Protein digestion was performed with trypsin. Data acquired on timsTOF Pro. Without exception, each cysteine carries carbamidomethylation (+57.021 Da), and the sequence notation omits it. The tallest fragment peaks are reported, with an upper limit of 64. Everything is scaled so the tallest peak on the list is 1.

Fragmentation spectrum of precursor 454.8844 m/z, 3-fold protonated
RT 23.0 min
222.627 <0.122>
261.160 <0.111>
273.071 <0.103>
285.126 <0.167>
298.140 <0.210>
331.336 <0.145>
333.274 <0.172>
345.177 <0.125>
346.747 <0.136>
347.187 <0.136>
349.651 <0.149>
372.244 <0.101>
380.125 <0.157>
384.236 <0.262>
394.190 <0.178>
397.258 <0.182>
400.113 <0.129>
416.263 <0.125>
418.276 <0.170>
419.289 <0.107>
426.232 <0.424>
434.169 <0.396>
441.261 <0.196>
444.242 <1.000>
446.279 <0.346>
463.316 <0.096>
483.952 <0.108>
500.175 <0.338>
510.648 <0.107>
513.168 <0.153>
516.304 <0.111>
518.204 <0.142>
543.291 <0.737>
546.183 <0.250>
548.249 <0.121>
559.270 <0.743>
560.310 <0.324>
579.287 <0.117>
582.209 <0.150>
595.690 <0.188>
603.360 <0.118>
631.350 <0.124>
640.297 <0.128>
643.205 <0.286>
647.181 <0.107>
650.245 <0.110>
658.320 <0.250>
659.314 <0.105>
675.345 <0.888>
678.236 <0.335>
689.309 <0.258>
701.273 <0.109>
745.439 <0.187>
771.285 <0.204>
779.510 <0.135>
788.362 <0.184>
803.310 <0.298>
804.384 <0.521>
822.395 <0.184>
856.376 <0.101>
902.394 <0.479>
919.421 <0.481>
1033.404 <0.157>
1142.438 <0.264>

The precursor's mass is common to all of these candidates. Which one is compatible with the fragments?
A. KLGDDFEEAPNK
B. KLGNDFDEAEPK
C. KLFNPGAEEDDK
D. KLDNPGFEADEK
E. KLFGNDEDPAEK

E.

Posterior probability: 99%
Fragment matches:
- y4 2+, 222.627
- LF internal, 261.160
- PAE internal, 298.140
- y3, 347.187
- b7-NH3 2+, 394.190
- y4-H2O, 426.232
- y4, 444.242
- b4, 446.279
- b5-NH3, 543.291
- y5, 559.270
- b5, 560.310
- b6-NH3, 658.320
- b6, 675.345
- b7, 804.384
- b8-NH3, 902.394
- b8, 919.421